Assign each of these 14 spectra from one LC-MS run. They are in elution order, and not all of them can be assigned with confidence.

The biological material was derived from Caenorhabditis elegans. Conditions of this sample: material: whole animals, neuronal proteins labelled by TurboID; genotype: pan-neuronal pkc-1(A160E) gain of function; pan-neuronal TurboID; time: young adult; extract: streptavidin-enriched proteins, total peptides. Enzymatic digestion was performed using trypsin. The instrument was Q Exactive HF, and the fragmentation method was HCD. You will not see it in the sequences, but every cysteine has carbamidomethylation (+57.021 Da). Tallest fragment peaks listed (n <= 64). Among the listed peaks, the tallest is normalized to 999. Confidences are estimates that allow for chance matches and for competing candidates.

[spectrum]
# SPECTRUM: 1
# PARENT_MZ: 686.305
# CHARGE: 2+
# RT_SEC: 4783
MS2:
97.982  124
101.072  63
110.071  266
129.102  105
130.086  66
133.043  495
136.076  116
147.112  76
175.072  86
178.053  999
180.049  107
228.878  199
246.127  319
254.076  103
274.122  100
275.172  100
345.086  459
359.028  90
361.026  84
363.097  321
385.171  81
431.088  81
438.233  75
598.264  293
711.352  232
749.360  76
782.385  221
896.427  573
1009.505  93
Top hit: DSCINAICYGAK [99%]
Source protein: Putative H/ACA ribonucleoprotein complex subunit 4 (dkc-1, O17919) | Location: 291-302 | Taxon: Caenorhabditis elegans | Stretches of unproven order: D1-C3, G10-A11
Interpreted peaks: y1-H2O (129.102); y1-NH3 (130.086); imm C(cam) (133.043); imm Y (136.076); y1 (147.112); a2 (175.072); internal-CI-CO (246.127); internal-CI (274.122); y3 (275.172); b3-H2O (345.086); b3 (363.097); y4 (438.233); y5 (598.264); y6 (711.352); y7 (782.385); y8 (896.427); y9 (1009.505)

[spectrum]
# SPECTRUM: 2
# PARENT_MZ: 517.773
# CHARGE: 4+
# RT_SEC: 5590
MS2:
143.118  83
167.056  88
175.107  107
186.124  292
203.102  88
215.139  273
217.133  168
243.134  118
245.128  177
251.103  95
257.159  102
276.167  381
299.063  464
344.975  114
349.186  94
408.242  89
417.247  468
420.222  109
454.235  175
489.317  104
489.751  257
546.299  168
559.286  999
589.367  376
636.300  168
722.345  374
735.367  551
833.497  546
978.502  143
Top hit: KTYDAGVIELAGKYPGETR [90%]
Source protein: Transthyretin-like protein 2 (ttr-2, P34500) | Location: 126-144 | Taxon: Caenorhabditis elegans | Stretches of unproven order: K1-G6, I8-E9, G12-K13, P15-E17, T18-R19
Interpreted peaks: internal-GK (186.124); internal-IE-CO (215.139); internal-IE (243.134); internal-AGK (257.159); y2 (276.167); internal-GKY (349.186); internal-AGKY (420.222); y8^2+ (454.235); y9^2+ (489.751); y10^2+ (546.299); y5 (559.286); b6 (636.300); y6 (722.345); b7 (735.367); y9 (978.502)

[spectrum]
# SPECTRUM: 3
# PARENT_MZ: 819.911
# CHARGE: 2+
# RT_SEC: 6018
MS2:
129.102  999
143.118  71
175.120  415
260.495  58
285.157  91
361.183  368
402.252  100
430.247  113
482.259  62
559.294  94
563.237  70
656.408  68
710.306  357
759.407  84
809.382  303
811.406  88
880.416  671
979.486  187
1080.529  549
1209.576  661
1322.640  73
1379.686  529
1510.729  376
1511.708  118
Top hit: KMGIETVAVFSDADR [99%]
Source protein: Methylcrotonoyl-CoA carboxylase subunit alpha, mitochondrial (mccc-1, O45430) | Location: 40-54 | Taxon: Caenorhabditis elegans | Stretches of unproven order: S11-D12, A13-D14
Interpreted peaks: y1 (175.120); y3 (361.183); a4 (402.252); b4 (430.247); b5 (559.294); y5 (563.237); y6 (710.306); b7 (759.407); y7 (809.382); p-NH3^2+ (811.406); y8 (880.416); y9 (979.486); y10 (1080.529); y11 (1209.576); y12 (1322.640); y13 (1379.686); y14 (1510.729)

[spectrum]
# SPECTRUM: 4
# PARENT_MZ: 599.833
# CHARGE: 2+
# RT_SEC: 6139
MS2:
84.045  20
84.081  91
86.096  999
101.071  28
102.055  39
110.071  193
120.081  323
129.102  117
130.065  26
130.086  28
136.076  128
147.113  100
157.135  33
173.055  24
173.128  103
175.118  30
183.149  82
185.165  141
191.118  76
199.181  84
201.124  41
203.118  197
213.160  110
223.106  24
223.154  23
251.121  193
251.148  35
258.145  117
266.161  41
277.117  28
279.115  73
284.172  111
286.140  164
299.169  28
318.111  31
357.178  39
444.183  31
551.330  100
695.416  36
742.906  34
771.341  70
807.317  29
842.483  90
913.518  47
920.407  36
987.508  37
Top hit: DGLAFNALIHK [99%]
Source protein: Spectrin beta chain (unc-70, E0AHA7) | Location: 259-269 | Taxon: Caenorhabditis elegans | Stretches of unproven order: D1-G2, N6-I9
Interpreted peaks: imm K-NH3 (84.081); imm L/I (86.096); imm H (110.071); imm F (120.081); y1-H2O (129.102); y1-NH3 (130.086); y1 (147.113); b2 (173.055); internal-IH-CO (223.154); internal-IH (251.148); a3 (258.145); y2-H2O (266.161); y2 (284.172); b3 (286.140); internal-NAL (299.169); b4 (357.178); y6 (695.416); y7 (842.483); y8 (913.518)

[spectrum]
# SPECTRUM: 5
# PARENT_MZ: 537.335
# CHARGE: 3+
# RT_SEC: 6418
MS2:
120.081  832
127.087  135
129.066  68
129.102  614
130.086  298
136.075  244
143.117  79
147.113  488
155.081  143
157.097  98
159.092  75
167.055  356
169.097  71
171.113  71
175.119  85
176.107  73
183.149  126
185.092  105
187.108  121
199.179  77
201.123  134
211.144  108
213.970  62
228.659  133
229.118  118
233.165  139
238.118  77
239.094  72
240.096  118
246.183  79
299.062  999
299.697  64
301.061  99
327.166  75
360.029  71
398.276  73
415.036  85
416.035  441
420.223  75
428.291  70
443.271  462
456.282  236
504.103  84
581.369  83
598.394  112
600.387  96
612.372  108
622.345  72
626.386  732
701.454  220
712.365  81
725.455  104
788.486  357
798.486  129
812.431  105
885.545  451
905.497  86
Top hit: VAKIDVVPSAASLIVK [90%]
Source protein: Large ribosomal subunit protein uL11 (rpl-12, P61866) | Location: 68-83 | Taxon: Caenorhabditis elegans | Stretches of unproven order: V1-A2, K3-V6, A10-I14
Interpreted peaks: y1-H2O (129.102); y1-NH3 (130.086); a2 (143.117); y1 (147.113); b2 (171.113); y2 (246.183); internal-PSAA (327.166); y9^2+ (443.271); internal-KIDV (456.282); a6 (598.394); b6 (626.386); y7 (701.454); b7 (725.455); y8 (788.486); y9 (885.545)

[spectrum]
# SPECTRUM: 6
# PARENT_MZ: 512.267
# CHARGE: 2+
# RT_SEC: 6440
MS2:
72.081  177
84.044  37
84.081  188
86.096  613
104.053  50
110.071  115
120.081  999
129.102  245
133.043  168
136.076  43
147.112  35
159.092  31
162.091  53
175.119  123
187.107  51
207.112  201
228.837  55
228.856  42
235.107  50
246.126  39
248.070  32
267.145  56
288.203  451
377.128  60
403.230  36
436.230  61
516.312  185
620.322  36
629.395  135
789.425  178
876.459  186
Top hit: FSCLLDLR [99%]
Source protein: Acetylcholine receptor subunit alpha-type des-2 (des-2, O76554) | Location: 154-161 | Taxon: Caenorhabditis elegans | Stretches of unproven order: none
Interpreted peaks: imm L/I (86.096); imm F (120.081); imm C(cam) (133.043); y1 (175.119); a2 (207.112); b2 (235.107); internal-SC (248.070); y2 (288.203); b3-H2O (377.128); y3 (403.230); y4 (516.312); y5 (629.395); y6 (789.425); y7 (876.459)

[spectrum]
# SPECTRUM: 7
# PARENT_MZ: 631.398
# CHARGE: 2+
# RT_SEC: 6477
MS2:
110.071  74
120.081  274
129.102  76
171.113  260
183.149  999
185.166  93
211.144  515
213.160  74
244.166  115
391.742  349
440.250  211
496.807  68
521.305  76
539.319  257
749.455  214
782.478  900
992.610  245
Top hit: LGVPIPTQIVPK [90%]
Source protein: J domain-containing protein (dnj-16, C1P627) | Location: 129-140 | Taxon: Caenorhabditis elegans | Stretches of unproven order: L1-G2, P4-I5, P6-V10, P11-K12
Interpreted peaks: y1-H2O (129.102); b2 (171.113); internal-PI-CO (183.149); internal-IV-CO (185.166); internal-PI (211.144); internal-IV (213.160); y2 (244.166); y7^2+ (391.742); internal-IPTQ (440.250); y9^2+ (496.807); internal-PTQIV (539.319); y7 (782.478); y9 (992.610)

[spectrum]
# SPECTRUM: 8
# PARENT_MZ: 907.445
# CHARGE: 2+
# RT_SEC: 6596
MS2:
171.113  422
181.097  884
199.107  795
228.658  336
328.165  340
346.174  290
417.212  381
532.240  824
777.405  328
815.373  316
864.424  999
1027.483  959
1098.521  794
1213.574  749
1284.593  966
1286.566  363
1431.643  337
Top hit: IAPTFADAYSNMGNTLK [99%]
Source protein: UDP-N-acetylglucosamine--peptide N-acetylglucosaminyltransferase (ogt-1, O18158) | Location: 494-510 | Taxon: Caenorhabditis elegans | Stretches of unproven order: I1-A2, P3-T4, N11-K17
Interpreted peaks: internal-PT-CO (171.113); internal-PT-H2O (181.097); internal-PT (199.107); internal-PTF-H2O (328.165); internal-PTF (346.174); internal-APTF (417.212); internal-PTFAD (532.240); y7 (777.405); y15^2+ (815.373); y8 (864.424); y9 (1027.483); y10 (1098.521); y11 (1213.574); y12 (1284.593); y13 (1431.643)

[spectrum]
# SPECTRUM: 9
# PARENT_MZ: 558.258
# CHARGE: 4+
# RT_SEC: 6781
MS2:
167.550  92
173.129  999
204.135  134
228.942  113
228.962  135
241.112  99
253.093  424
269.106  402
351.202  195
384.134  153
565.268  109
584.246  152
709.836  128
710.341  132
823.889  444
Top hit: TVMHDPMAMRPFMGYNFGK [60%]
Interpreted peaks: a2 (173.129); y2 (204.135); internal-MH-CO (241.112); internal-HD (253.093); internal-MH (269.106); y3 (351.202); internal-MHD (384.134); b5 (584.246); y12^2+ (709.836); y12^2+ isotope (710.341); y14^2+ (823.889)

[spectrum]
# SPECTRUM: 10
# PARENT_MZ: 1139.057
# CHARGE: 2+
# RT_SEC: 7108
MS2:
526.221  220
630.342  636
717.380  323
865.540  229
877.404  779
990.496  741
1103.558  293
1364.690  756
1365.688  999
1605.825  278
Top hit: GIEENELQGGFIICSPDSLAK [90%]
Source protein: Tr-type G domain-containing protein (erfa-3, O45622) | Location: 406-426 | Taxon: Caenorhabditis elegans | Stretches of unproven order: G1-E6, L7-Q8, G9-F11, P16-K21
Interpreted peaks: b5-NH3 (526.221); y6 (630.342); y7 (717.380); y8 (877.404); y9 (990.496); y10 (1103.558); y13 (1364.690); y13 isotope (1365.688); y15 (1605.825)

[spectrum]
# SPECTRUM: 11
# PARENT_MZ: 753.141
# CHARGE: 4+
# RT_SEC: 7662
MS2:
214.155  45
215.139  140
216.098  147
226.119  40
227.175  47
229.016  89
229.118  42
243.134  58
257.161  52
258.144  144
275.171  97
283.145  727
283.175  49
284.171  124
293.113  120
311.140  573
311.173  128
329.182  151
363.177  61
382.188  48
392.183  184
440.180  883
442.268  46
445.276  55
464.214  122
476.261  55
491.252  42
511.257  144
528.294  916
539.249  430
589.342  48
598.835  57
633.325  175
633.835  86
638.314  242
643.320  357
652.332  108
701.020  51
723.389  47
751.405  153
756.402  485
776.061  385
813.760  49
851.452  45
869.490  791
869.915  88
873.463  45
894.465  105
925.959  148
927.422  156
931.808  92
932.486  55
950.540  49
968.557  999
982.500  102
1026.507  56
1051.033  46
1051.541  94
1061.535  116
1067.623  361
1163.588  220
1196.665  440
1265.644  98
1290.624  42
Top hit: LSQLEIPQHILDDLEPIKHDDDAVQK [90%]
Source protein: Probable methylenetetrahydrofolate reductase (NADPH) (mthf-1, Q17693) | Location: 284-309 | Taxon: Caenorhabditis elegans | Stretches of unproven order: L1-Q3, P7-Q8, L11-E15, P16-K18, H19-D22, A23-V24, Q25-K26
Interpreted peaks: y2-H2O (257.161); y2-NH3 (258.144); y2 (275.171); b3-H2O (311.173); b3 (329.182); b4 (442.268); y4 (445.276); y8^2+ (464.214); y11^2+ (633.325); y18^3+ (701.020); y20^3+ (776.061); y21^3+ (813.760); y23^3+ (894.465); y16^2+ (925.959); y8 (927.422); y17^2+ (982.500); y18^2+ (1051.033); y18^2+ isotope (1051.541); y20^2+ (1163.588); y11 (1265.644)
Probable co-eluting peptide: FYEVVLIDPFHK, charge 2, m/z 753.90; its peaks: y2 (284.171); b2 (311.140); b3 (440.180); y4 (528.294); b4 (539.249); y5 (643.320); b6 (751.405); y6 (756.402); y7 (869.490); y8 (968.557); y9 (1067.623); y10 (1196.665)

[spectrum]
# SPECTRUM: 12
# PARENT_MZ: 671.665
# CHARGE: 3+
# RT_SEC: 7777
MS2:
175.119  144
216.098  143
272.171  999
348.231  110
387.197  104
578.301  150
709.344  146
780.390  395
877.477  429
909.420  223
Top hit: IRKDYEDLAEAMANAFR [90%]
Source protein: V-type proton ATPase catalytic subunit A (vha-13, Q9XW92) | Location: 586-602 | Taxon: Caenorhabditis elegans | Stretches of unproven order: I1-A9, A13-F16
Interpreted peaks: y1 (175.119); y5 (578.301); y6 (709.344); y7 (780.390); y8 (909.420)

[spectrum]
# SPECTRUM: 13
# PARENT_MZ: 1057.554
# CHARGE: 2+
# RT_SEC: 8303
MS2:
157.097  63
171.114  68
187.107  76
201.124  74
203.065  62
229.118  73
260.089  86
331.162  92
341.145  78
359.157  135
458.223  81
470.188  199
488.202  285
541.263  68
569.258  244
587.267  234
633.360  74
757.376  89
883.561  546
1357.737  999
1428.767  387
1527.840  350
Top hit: EVSDGVVAPDFDPAALSLLAK [90%]
Source protein: Bifunctional purine biosynthesis protein ATIC (atic-1, Q95QQ4) | Location: 338-358 | Taxon: Caenorhabditis elegans | Stretches of unproven order: E1-V2, S3-G5, P9-D12, P13-K21
Interpreted peaks: internal-GV (157.097); internal-VA (171.114); internal-VS (187.107); a2 (201.124); internal-SD (203.065); b2 (229.118); internal-SDG (260.089); internal-VSDG (359.157); b5-H2O (470.188); b5 (488.202); b6-H2O (569.258); b6 (587.267); b8 (757.376); y9 (883.561); y13 (1357.737); y14 (1428.767); y15 (1527.840)

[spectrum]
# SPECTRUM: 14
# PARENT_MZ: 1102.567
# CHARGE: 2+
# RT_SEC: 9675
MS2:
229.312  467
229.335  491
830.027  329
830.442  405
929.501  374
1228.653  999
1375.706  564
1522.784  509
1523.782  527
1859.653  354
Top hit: IIGPDADFFGELVVDAAEAVR [90%]
Source protein: T-complex protein 1 subunit alpha (cct-1, P41988) | Location: 164-184 | Taxon: Caenorhabditis elegans | Stretches of unproven order: I1-D7, G10-L12, V14-R21
Interpreted peaks: y8 (830.442); y9 (929.501); y12 (1228.653); y13 (1375.706); y14 (1522.784); y14 isotope (1523.782)